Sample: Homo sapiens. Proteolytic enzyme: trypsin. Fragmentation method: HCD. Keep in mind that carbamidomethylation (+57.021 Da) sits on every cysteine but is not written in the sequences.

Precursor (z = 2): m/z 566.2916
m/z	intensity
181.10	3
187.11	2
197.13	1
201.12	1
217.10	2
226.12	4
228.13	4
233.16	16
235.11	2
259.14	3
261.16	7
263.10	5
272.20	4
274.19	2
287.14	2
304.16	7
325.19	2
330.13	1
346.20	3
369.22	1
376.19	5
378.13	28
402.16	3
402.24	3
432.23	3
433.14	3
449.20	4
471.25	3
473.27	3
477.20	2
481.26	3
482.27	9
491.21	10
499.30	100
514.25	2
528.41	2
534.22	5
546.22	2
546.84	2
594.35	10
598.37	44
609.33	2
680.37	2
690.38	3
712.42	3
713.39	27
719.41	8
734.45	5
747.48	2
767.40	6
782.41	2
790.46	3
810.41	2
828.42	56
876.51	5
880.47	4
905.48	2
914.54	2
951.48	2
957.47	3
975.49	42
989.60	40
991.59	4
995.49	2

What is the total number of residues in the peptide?
It contains 9 residues.

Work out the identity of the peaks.
274.19 (y2 +VR); 402.24 (y3 +Q); 499.30 (y4 +P); 598.37 (y5 +V); 713.39 (y6 +D); 828.42 (y7 +D); 975.49 (y8 +F); 304.16 (b2 +(+43.01)-LF); 534.22 (b4 +DD); 957.47 (b8); 482.27 (y4-NH3); 810.41 (y7-H2O); 197.13 (internal-VP); 226.12 (internal-PQ); 228.13 (internal-QV); 235.11 (internal-FD-CO); 263.10 (internal-FD); 325.19 (internal-VPQ); 330.13 (internal-DDV); 378.13 (internal-FDD); 477.20 (internal-FDDV)

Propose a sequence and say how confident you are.
* (+43.01)-LFDDVPQVR 0.99

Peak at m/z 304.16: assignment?
The peak at m/z 304.16 belongs to b2, i.e. the first 2 residues (LF), charge 1+.

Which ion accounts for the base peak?
m/z 499.30 = y4; the last 4 residues (PQVR), charge 1+.

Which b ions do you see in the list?
b2, b4 and b8.

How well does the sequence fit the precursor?
By calculation the m/z is 566.2933, which means an error of -3.0 ppm.